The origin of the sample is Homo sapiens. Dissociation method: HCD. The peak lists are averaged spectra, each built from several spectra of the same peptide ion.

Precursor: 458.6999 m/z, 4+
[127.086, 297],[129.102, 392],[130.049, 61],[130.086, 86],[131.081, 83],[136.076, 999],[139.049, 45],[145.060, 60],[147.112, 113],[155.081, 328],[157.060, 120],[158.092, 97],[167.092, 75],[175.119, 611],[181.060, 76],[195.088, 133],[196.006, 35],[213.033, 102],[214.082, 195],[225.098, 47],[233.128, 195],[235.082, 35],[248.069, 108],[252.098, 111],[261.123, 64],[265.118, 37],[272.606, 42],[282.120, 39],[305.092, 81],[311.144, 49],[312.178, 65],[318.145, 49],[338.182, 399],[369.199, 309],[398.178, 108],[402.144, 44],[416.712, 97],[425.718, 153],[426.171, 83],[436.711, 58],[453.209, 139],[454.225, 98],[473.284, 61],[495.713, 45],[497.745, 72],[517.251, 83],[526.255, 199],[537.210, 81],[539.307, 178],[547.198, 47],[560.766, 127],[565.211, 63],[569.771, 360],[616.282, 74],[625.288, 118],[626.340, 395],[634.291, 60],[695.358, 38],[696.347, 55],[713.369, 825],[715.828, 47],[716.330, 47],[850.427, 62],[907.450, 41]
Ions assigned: y1 +R at 175.119 | y2 +H at 312.178 | y3 +G at 369.199 | y5 +GL at 539.307 | y6 +S at 626.340 | y7 +S at 713.369 | y8 +H at 850.427 | y8++ at 425.718 | y9 +G at 907.450 | y9++ at 454.225 | y10++ +S at 497.745 | y11++ +G at 526.255 | y12++ +S at 569.771 | y13++ +E at 634.291 | y14++ +Y at 715.828 | b2 +SC(+57.02) at 248.069 | b3 +G at 305.092 | b4 +P at 402.144 | b5 +Y at 565.211 | y1-NH3 at 158.092 | y7-H2O at 695.358 | y7-NH3 at 696.347 | y8-H2O++ at 416.712 | y11-H2O++ at 517.251 | y12-H2O++ at 560.766 | y13-H2O++ at 625.288 | b5-H2O at 547.198 | a5 at 537.210 | internal-GP-CO at 127.086 | internal-SG at 145.060 | internal-GP at 155.081 | internal-GH-CO at 167.092 | internal-GH at 195.088 | internal-HS at 225.098 | internal-PY-CO at 233.128 | internal-PY at 261.123 | internal-SGH at 282.120 | internal-GPY at 318.145 | imm Y at 136.076 | y14++ isotope at 716.330
Possible identities: {"SC(+57.02)GPYESGSGHSSGLGHR": "confident"}
Formula: C73H110N26O28S